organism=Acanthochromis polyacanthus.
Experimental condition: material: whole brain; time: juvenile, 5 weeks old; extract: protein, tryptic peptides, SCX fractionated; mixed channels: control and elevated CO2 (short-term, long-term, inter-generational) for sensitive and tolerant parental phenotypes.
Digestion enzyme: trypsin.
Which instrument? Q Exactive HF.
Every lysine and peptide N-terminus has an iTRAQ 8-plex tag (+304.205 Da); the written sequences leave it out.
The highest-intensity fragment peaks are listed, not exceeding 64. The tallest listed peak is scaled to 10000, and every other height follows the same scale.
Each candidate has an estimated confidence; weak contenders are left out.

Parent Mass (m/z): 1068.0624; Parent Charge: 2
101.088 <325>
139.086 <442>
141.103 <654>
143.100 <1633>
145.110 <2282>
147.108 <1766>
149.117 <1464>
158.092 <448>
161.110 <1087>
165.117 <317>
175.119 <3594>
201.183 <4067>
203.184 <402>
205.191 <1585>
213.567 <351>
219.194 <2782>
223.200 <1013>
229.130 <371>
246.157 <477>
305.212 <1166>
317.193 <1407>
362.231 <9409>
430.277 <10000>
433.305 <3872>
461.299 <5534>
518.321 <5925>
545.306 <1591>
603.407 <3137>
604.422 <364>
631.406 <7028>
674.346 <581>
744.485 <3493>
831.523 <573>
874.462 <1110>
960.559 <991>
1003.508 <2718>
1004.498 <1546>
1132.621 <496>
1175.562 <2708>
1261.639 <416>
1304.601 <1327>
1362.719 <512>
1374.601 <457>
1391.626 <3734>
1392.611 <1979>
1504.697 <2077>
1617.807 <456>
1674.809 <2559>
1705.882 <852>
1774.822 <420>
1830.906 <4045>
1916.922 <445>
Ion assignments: y4 at 430.277; b1 at 362.231; b4 at 631.406; b3 at 518.321; b2 at 461.299; a2 at 433.305; y13 at 1391.626; y1 at 175.119; b5 at 744.485; y9 at 1003.508; y11 at 1175.562; y16 at 1674.809; y14 at 1504.697; y5 at 545.306; y3 at 317.193; y12 at 1304.601; tag ion at 305.212; y8 at 874.462; b7 at 960.559; y6 at 674.346; b6 at 831.523; b11 at 1362.719; b9 at 1132.621; y2 at 246.157; y13-NH3 at 1374.601; y15 at 1617.807; y1-NH3 at 158.092; b10 at 1261.639; y2-NH3 at 229.130
Likeliest peptide: GVGIISEGN(deam)ETVEDIAAR [very strong, 98%]
Mods: deamidation on N9 | Precursor mass error: +2.0 ppm | Bond coverage: 16 of 17